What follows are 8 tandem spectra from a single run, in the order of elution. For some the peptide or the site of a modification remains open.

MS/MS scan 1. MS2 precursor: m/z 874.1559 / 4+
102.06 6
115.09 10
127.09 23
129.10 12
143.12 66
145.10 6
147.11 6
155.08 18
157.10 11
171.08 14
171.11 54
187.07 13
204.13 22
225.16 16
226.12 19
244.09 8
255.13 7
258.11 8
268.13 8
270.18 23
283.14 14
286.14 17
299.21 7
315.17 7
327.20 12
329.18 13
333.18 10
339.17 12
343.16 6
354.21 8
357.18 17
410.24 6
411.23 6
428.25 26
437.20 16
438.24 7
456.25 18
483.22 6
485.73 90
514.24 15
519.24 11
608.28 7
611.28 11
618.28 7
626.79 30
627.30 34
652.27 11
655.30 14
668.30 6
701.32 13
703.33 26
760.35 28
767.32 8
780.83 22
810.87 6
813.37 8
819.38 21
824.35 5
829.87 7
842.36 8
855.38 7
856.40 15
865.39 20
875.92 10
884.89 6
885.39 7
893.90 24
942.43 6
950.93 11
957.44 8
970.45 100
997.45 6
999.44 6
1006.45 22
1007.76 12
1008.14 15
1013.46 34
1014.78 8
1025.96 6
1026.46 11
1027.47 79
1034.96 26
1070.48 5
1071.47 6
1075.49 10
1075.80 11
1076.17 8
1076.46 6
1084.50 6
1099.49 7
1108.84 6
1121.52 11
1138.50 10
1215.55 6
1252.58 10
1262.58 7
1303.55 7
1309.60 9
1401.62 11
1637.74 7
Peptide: unknown

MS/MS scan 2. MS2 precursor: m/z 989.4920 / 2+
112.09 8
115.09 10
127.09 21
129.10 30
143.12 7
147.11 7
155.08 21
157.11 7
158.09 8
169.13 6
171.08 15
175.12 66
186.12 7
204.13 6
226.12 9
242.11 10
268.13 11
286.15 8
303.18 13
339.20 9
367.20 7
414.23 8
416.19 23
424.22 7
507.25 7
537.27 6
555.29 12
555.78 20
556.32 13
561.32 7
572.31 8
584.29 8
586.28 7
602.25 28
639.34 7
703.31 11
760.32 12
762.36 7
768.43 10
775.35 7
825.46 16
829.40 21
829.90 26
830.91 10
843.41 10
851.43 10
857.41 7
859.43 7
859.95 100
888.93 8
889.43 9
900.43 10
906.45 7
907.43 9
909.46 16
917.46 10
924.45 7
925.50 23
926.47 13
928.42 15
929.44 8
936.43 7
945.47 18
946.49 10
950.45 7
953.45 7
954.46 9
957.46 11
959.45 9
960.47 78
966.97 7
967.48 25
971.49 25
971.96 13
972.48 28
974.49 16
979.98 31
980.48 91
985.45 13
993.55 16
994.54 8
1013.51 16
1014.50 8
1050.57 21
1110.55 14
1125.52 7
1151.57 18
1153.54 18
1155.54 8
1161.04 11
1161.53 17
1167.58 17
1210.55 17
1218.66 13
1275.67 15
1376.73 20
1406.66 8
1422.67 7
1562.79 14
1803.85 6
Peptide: SGDRGETGPAGPAGPVGP(ox)VGAR, probability 0.65 / SGDRGETGPAGPAGP(ox)VGPVGAR, probability 0.05
Identified fragments for the leading candidate:
175.12,y1
303.18,y3
572.31,y6
768.43,y8
825.46,y9
993.55,y11
1050.57,y12
1218.66,y14
1275.67,y15
1376.73,y16
1562.79,y18
859.95,y19++
917.46,y20++
416.19,b4
602.25,b6
703.31,b7
760.32,b8
928.42,b10
985.45,b11
1153.54,b13
1210.55,b14
1406.66,b16
1803.85,b21
157.11,y1-H2O
158.09,y1-NH3
286.15,y3-NH3
555.29,y6-NH3
851.43,y19-NH3++
829.40,b19-H2O++
829.90,b19-NH3++
980.48,p-H2O++
127.09,int GP-CO
155.08,int GP
171.08,int GP(ox)
226.12,int GPA
367.20,int PVGP(ox)
112.09,R-NH3 immonium

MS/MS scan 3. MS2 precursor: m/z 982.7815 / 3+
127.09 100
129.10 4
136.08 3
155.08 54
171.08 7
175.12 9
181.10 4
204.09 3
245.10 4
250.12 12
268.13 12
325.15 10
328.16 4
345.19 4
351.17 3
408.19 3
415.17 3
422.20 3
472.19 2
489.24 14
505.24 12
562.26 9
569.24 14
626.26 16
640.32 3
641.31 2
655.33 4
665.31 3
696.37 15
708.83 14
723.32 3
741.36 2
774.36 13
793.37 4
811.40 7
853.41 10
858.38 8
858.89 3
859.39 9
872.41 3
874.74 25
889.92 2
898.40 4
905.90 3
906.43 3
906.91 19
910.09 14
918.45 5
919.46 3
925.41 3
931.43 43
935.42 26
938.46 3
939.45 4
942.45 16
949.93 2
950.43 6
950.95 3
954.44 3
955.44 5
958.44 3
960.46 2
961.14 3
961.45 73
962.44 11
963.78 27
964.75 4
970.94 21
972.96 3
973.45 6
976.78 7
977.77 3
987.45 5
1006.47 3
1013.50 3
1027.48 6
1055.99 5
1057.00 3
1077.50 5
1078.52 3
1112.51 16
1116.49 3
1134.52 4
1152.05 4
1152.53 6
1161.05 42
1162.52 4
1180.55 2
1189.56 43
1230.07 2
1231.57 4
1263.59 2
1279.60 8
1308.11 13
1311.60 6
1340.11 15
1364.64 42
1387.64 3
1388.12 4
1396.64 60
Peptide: GPP(ox)GPM(ox)GPP(ox)GLAGPP(ox)GESGREGAP(ox)GAEGSP(ox)GR, probability 0.65 / GPP(ox)GP(ox)MGPP(ox)GLAGPP(ox)GESGREGAP(ox)GAEGSP(ox)GR, probability 0.05
Identified fragments for the leading candidate:
175.12,y1
345.19,y3
489.24,y5
859.39,y9
987.45,y11
1116.49,y12
665.31,y14++
708.83,y15++
858.38,y18++
906.91,y19++
935.42,y20++
970.94,y21++
1027.48,y22++
1055.99,y23++
1112.51,y24++
1161.05,y25++
1189.56,y26++
1311.60,y28++
1340.11,y29++
1396.64,y30++
931.43,y30+++
963.78,y31+++
155.08,b2
268.13,b3
325.15,b4
422.20,b5
569.24,b6
626.26,b7
1006.47,b11
1077.50,b12
1134.52,b13
1231.57,b14
328.16,y3-NH3
898.40,y19-NH3++
962.44,y21-NH3++
1152.05,y25-H2O++
1152.53,y25-NH3++
1180.55,y26-H2O++
1279.60,y28-CH4SO++
1308.11,y29-CH4SO++
1388.12,y30-NH3++
250.12,b3-H2O
505.24,b6-CH4SO
562.26,b7-CH4SO
1013.50,b12-CH4SO
127.09,a2
961.45,p-CH4SO+++
976.78,p-H2O+++
171.08,int P(ox)G
245.10,int PM(ox)
415.17,int P(ox)GPM(ox)
472.19,int P(ox)GPM(ox)G

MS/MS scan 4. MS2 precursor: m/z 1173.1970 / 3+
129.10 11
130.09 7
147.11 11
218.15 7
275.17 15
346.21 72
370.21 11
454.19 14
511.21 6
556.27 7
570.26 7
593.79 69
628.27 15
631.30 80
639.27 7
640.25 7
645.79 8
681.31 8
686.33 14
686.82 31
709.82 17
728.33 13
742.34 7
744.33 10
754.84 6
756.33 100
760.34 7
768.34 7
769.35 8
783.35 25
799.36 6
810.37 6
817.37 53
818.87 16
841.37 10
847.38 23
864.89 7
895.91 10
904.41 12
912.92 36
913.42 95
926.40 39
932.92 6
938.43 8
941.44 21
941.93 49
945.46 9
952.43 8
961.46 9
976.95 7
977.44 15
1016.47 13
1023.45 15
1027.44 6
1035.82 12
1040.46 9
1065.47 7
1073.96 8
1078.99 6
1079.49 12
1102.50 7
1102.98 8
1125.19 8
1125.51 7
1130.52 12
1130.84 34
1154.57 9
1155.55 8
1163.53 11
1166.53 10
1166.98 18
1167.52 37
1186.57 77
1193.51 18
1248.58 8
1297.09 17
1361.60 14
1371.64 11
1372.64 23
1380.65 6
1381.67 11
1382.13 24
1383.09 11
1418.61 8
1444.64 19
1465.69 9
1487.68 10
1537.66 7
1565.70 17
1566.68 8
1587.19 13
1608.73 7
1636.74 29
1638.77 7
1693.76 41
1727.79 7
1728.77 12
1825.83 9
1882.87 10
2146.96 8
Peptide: GAP(ox)GDRGEP(ox)GPP(ox)GPAGFAGPP(ox)GADGQP(ox)GAKGEP(ox)GDAGAK, probability 0.70
Identified fragments:
147.11,y1
218.15,y2
275.17,y3
346.21,y4
631.30,y7
760.34,y8
817.37,y9
945.46,y10
1186.57,y13
593.79,y13++
1371.64,y15
686.33,y15++
1727.79,y19
912.92,y20++
941.44,y21++
976.95,y22++
1078.99,y24++
1130.52,y37+++
570.26,b6
756.33,b8
926.40,b10
1023.45,b11
1193.51,b13
645.79,b14++
1361.60,b15
681.31,b15++
1418.61,b16
709.82,b16++
1565.70,b17
783.35,b17++
1636.74,b18
818.87,b18++
1693.76,b19
847.38,b19++
895.91,b20++
952.43,b21++
1016.47,b23++
2146.96,b24
1073.96,b24++
129.10,y1-H2O
130.09,y1-NH3
742.34,y8-H2O
799.36,y9-H2O
904.41,y20-NH3++
932.92,y21-NH3++
1372.64,y31-H2O++
810.37,b18-NH3++
1065.47,b24-NH3++
728.33,a8
1167.52,p-NH3+++
370.21,int P(ox)GAK
454.19,int PP(ox)GAD
556.27,int P(ox)GAKGE
628.27,int P(ox)GDRGE
1079.49,y24++ 13C

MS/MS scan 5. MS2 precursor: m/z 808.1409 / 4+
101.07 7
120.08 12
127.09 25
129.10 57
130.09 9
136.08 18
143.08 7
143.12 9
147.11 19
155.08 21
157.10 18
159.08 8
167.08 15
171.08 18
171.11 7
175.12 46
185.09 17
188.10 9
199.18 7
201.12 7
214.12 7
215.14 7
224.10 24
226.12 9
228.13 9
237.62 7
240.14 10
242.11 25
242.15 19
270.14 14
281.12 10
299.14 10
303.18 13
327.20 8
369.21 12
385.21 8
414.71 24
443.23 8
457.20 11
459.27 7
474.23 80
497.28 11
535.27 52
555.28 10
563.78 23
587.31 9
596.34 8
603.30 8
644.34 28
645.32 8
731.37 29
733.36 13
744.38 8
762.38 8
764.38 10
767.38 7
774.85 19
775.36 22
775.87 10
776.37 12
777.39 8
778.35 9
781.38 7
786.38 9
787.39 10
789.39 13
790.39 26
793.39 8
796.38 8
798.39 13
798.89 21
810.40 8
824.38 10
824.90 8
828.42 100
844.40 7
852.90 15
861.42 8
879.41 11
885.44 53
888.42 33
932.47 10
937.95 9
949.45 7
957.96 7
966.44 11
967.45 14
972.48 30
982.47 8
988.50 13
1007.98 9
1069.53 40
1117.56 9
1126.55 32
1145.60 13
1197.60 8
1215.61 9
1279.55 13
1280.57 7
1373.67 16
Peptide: GPSGP(ox)P(ox)GPDGNKGEP(ox)GVVGAVGTAGPSGPSGLP(ox)GER, probability 0.35 / GPSGPP(ox)GP(ox)DGNKGEP(ox)GVVGAVGTAGPSGPSGLP(ox)GER, probability 0.35
Identified fragments for the leading candidate:
175.12,y1
474.23,y4
237.62,y4++
587.31,y5
644.34,y6
731.37,y7
828.42,y8
414.71,y8++
885.44,y9
443.23,y9++
972.48,y10
1069.53,y11
535.27,y11++
1126.55,y12
563.78,y12++
1197.60,y13
155.08,b2
242.11,b3
299.14,b4
1279.55,b14
774.85,b17++
824.38,b18++
852.90,b19++
888.42,b20++
937.95,b21++
457.20,y4-NH3
810.40,y8-H2O
224.10,b3-H2O
281.12,b4-H2O
879.41,b20-H2O++
1007.98,b23-H2O++
127.09,a2
214.12,a3
129.10,int GV-CO
143.08,int GP(ox)-CO
143.12,int AV-CO
157.10,int GV
159.08,int GT
167.08,int PS-H2O
171.08,int GP(ox)
171.11,int AV
185.09,int PS
226.12,int AGP
228.13,int VGA
270.14,int P(ox)GV
327.20,int VVGA
369.21,int P(ox)GVV
775.36,b17++ 13C

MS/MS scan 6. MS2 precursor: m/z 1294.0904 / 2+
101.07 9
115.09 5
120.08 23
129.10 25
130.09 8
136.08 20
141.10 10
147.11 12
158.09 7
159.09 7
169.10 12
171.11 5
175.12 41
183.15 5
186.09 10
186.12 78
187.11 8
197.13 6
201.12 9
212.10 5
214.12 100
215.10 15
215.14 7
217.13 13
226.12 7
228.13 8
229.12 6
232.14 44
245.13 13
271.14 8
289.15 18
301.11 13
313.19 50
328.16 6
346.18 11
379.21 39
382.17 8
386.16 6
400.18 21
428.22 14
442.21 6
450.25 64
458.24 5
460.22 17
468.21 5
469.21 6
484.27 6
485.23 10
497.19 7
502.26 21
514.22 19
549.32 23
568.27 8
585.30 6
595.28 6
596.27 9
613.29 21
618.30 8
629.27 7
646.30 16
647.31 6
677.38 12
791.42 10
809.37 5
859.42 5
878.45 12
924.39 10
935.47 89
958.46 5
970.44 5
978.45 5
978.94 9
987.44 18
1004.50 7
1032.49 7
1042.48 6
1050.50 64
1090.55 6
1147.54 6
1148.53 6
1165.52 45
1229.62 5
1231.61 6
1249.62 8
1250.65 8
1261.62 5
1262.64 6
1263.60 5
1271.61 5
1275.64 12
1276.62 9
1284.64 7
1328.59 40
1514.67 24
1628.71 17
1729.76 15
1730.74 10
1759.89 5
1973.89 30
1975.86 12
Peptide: NVVDGQPFTNWYDN(deam)GSNQVAFGR as its M+1 isotope, probability 0.90
Modified residues: deamidation on N14
Elemental formula: C114H160N32O38
Calculated mass: 2585.1571 Da
Intensity explained: 73%
Stretches of unproven order: N1-V2, P7-F8
Identified fragments:
175.12,y1
232.14,y2
379.21,y3
450.25,y4
549.32,y5
677.38,y6
791.42,y7
878.45,y8
935.47,y9
1050.50,y10
1165.52,y11
1328.59,y12
1514.67,y13
1628.71,y14
1729.76,y15
1973.89,y17
987.44,y17++
214.12,b2
313.19,b3
428.22,b4
485.23,b5
613.29,b6
958.46,b9
158.09,y1-NH3
1032.49,y10-H2O
978.45,y17-H2O++
978.94,y17-NH3++
1042.48,y18-H2O++
595.28,b6-H2O
596.27,b6-NH3
186.12,a2
585.30,a6
171.11,int VA
186.09,int GQ
187.11,int VD-CO
215.10,int VD
217.13,int PF-CO
226.12,int QP
228.13,int QV
245.13,int PF
301.11,int DGQ
346.18,int PFT
400.18,int VDGQ
460.22,int PFTN
646.30,int PFTNW
101.07,Q immonium
120.08,F immonium
136.08,Y immonium
159.09,W immonium

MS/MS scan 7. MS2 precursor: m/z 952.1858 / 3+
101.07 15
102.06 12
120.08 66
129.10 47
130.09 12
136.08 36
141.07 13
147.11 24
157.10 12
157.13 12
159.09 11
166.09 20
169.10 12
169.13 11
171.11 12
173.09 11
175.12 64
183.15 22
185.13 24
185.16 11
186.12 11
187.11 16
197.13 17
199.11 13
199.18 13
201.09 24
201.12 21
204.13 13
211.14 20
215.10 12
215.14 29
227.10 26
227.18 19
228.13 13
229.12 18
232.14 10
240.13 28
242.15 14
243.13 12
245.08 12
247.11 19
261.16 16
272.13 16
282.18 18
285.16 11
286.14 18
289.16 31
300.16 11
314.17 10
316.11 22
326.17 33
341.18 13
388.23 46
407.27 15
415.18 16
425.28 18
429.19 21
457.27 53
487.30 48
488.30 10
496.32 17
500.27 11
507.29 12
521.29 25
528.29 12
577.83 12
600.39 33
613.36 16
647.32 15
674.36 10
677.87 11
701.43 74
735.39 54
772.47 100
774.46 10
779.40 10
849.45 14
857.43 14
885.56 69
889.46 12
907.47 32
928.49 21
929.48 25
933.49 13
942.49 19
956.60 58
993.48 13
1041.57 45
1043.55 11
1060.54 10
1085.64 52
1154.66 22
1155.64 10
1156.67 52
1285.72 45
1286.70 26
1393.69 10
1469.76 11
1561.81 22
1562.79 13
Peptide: VMQ(deam)SGKPLVIVAEDVEAEALATLVVNR as its M+2 isotope, probability 0.50 / VMQSGKPLVIVAEDVEAEALATLVVNR as its M+3 isotope, probability 0.40
Identified fragments for the leading candidate:
175.12,y1
289.16,y2
388.23,y3
487.30,y4
600.39,y5
701.43,y6
772.47,y7
885.56,y8
956.60,y9
1085.64,y10
1156.67,y11
1285.72,y12
300.16,int VAE
314.17,int EAL
316.11,int AED
102.06,E immonium

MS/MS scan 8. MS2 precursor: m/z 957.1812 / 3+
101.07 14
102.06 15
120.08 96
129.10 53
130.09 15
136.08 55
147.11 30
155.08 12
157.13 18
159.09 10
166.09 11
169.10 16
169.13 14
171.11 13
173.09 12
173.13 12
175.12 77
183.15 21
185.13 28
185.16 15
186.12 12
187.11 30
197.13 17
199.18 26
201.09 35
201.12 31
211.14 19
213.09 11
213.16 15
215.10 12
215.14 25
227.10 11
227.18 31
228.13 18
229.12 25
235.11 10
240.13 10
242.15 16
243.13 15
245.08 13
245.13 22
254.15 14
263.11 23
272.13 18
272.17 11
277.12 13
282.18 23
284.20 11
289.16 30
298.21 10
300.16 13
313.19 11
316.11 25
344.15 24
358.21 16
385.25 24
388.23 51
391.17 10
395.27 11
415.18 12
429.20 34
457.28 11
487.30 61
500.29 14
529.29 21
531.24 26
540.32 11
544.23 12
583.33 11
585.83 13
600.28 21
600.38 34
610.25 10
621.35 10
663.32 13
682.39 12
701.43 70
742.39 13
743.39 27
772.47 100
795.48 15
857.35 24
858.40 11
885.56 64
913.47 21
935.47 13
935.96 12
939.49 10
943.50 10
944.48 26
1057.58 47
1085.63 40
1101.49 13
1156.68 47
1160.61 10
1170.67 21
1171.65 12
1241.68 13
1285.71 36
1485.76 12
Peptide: VM(ox)QSGKPLVIVAEDVEAEALATLVVNR as its M+2 isotope, probability 0.45 / VMQSGKP(ox)LVIVAEDVEAEALATLVVNR as its M+2 isotope, probability 0.30 / VM(ox)Q(deam)SGKPLVIVAEDVEAEALATLVVNR as its M+1 isotope, probability 0.10
Identified fragments for the leading candidate:
175.12,y1
289.16,y2
388.23,y3
487.30,y4
600.38,y5
701.43,y6
772.47,y7
885.56,y8
1085.63,y10
1156.68,y11
1285.71,y12
742.39,b14++
284.20,int IVA
300.16,int VAE
313.19,int VVN
316.11,int AED
344.15,int EDV
415.18,int VAED
429.20,int VEAE
101.07,Q immonium
102.06,E immonium

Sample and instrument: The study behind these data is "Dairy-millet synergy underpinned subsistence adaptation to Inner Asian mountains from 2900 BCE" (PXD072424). Recorded for this sample: organism: Homo sapiens; material: dental calculus; extract: EDTA demineralization, FASP tryptic digest. The proteins were cleaved with trypsin. The measurements were made on Q Exactive HF.